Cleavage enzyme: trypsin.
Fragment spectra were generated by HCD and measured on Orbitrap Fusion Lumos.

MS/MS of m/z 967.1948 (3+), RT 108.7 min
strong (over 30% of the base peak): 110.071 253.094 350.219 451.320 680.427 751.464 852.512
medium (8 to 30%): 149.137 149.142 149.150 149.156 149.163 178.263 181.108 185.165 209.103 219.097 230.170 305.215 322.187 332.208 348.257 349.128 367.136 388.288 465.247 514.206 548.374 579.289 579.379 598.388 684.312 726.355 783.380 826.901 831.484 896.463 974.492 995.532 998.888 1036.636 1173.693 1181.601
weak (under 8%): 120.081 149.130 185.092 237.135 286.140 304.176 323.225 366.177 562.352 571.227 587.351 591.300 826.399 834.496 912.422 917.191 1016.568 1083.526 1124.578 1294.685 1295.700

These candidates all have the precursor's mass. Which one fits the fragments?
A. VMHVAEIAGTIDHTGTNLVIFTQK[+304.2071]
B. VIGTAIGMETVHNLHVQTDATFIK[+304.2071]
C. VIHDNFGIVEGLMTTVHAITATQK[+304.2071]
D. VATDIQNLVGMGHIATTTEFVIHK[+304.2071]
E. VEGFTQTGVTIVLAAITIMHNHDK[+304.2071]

C (VIHDNFGIVEGLMTTVHAITATQK[+304.2071]).

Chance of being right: 0.99
Ions assigned: {"immonium H": 110.071, "immonium F": 120.081, "internal HA-CO": 181.108, "a2": 185.165, "internal HA": 209.103, "internal VH": 237.135, "internal HD": 253.094, "internal VEG": 286.140, "cleaved tag": 305.215, "internal HAI": 322.187, "b3-H2O": 332.208, "b3": 350.219, "internal IHD": 366.177, "internal HDN": 367.136, "y1": 451.320, "b4": 465.247, "internal HDNF": 514.206, "y2-NH3": 562.352, "b5": 579.289, "y2": 579.379, "y8++": 587.351, "b11++": 591.300, "y3": 680.427, "b6": 726.355, "y4": 751.464, "b7": 783.380, "y5-H2O": 834.496, "y5": 852.512, "b8": 896.463, "b9": 995.532, "y7": 1036.636, "b10": 1124.578, "y8": 1173.693, "b11": 1181.601, "b12": 1294.685, "b12 isotope": 1295.700}